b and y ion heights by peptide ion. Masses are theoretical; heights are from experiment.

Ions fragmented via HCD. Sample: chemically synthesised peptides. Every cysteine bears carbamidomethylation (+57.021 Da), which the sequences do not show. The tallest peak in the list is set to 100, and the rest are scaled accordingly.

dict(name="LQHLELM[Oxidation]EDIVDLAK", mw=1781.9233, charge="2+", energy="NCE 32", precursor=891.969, ms2=[(147.113, 29, "y1"), (218.150, 32, "y2"), (242.150, 13, "b2"), (331.234, 29, "y3"), (379.209, 85, "b3"), (446.261, 29, "y4"), (492.293, 22, "b4"), (525.263, 7, "y9^2+"), (545.329, 16, "y5"), (563.266, 25, "b9^2+"), (619.808, 9, "b10^2+"), (621.336, 28, "b5"), (658.413, 13, "y6"), (669.342, 5, "b11^2+"), (726.856, 5, "b12^2+"), (734.420, 17, "b6"), (771.398, 100, "y13^2+"), (773.440, 6, "y7"), (835.427, 7, "y14^2+"), (881.455, 9, "b7"), (902.483, 11, "y8"), (1010.498, 7, "b8"), (1049.518, 12, "y9"), (1125.525, 17, "b9"), (1162.602, 11, "y10"), (1238.609, 10, "b10"), (1291.645, 29, "y11"), (1337.677, 6, "b11"), (1404.729, 20, "y12"), (1452.704, 11, "b12"), (1541.788, 12, "y13")])

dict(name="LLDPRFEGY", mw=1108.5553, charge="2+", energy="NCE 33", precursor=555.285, ms2=[(182.081, 3, "y1"), (227.175, 8, "b2"), (239.103, 3, "y2"), (342.202, 3, "b3"), (384.687, 1, "y6^2+"), (768.367, 100, "y6"), (871.467, 1, "b7"), (883.394, 11, "y7"), (928.489, 1, "b8"), (996.479, 3, "y8")])

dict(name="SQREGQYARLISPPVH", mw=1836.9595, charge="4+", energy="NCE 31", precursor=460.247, ms2=[(156.077, 100, "y1"), (186.603, 2, "b3^2+"), (216.098, 9, "b2"), (225.129, 15, "y4^2+"), (251.124, 1, "b4^2+"), (255.145, 4, "y2"), (268.645, 3, "y5^2+"), (279.635, 4, "b5^2+"), (343.664, 3, "b6^2+"), (352.198, 26, "y3"), (359.513, 4, "b9^3+"), (372.199, 3, "b3"), (397.207, 3, "b10^3+"), (449.251, 42, "y4"), (463.913, 3, "b12^3+"), (495.298, 21, "y9^2+"), (501.242, 3, "b4"), (536.283, 24, "y5"), (538.765, 13, "b9^2+"), (541.630, 30, "y14^3+"), (558.263, 10, "b5"), (576.830, 39, "y10^2+"), (584.316, 14, "y15^3+"), (595.307, 17, "b10^2+"), (640.859, 3, "y11^2+"), (651.849, 17, "b11^2+"), (695.365, 23, "b12^2+")])

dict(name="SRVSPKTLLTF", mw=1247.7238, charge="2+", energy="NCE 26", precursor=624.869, ms2=[(166.086, 15, "y1"), (244.140, 7, "b2"), (267.134, 69, "y2"), (343.209, 6, "b3"), (378.722, 5, "b7^2+"), (380.218, 13, "y3"), (430.241, 42, "b4"), (435.264, 33, "b8^2+"), (491.806, 90, "b9^2+"), (493.302, 3, "y4"), (542.330, 100, "b10^2+"), (594.350, 4, "y5"), (655.389, 36, "b6"), (756.436, 22, "b7"), (819.497, 5, "y7"), (869.520, 40, "b8"), (982.604, 57, "b9"), (1005.598, 3, "y9")])

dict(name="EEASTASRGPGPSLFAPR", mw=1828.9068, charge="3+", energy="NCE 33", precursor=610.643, ms2=[(175.119, 12, "y1"), (259.092, 24, "b2"), (272.172, 10, "y2"), (330.130, 4, "b3"), (343.209, 10, "y3"), (394.227, 5, "y7^2+"), (471.264, 3, "y9^2+"), (490.277, 25, "y4"), (499.775, 3, "y10^2+"), (577.825, 7, "y11^2+"), (603.361, 11, "y5"), (621.341, 52, "y12^2+"), (656.860, 90, "y13^2+"), (690.393, 12, "y6"), (707.383, 85, "y14^2+"), (750.900, 91, "y15^2+"), (786.418, 100, "y16^2+"), (832.380, 1, "b8"), (844.468, 8, "y8"), (850.939, 8, "y17^2+"), (941.520, 7, "y9"), (998.542, 15, "y10"), (1043.475, 2, "b11")])

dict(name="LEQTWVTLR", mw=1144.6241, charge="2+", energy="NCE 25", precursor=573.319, ms2=[(175.119, 11, "y1"), (243.134, 87, "b2"), (288.203, 12, "y2"), (337.703, 3, "y5^2+"), (371.193, 32, "b3"), (388.227, 2, "y6^2+"), (389.251, 65, "y3"), (452.256, 46, "y7^2+"), (472.240, 18, "b4"), (488.319, 73, "y4"), (516.777, 7, "y8^2+"), (658.320, 7, "b5"), (674.398, 67, "y5"), (757.388, 3, "b6"), (775.446, 83, "y6"), (903.505, 100, "y7"), (1032.547, 13, "y8")])